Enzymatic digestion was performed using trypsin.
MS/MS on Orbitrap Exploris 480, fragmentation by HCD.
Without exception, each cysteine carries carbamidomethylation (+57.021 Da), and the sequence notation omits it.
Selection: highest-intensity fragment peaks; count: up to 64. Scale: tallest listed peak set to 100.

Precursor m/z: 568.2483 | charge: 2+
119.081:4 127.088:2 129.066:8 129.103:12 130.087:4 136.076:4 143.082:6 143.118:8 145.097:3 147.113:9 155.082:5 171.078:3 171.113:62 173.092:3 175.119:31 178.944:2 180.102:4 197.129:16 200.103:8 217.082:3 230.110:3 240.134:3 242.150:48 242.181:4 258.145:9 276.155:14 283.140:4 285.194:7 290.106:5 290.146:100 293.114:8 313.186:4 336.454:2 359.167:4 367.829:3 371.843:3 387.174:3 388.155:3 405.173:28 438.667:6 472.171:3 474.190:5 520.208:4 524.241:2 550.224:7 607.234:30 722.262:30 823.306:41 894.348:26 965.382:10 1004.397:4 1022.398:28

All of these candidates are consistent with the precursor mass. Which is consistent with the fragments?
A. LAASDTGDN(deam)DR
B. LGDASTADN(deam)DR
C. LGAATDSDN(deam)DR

C, peptide LGAATDSDN(deam)DR. Compare the matched b and y ions: 5 for A, 7 for B and 12 for C.

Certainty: 99%
Matched peaks:
int. GA	129.066
int. AA	143.082
a2	143.118
int. AT-CO	145.097
int. AT-H2O	155.082
b2	171.113
int. AT	173.092
y1	175.119
int. GAA	200.103
int. TD	217.082
b3	242.150
a4	285.194
y2	290.146
b4	313.186
y3	405.173
y8-H2O^2	438.667
y9-H2O^2	474.190
y5	607.234
y6	722.262
y7	823.306
y8	894.348
y9	965.382
y10-H2O	1004.397
y10	1022.398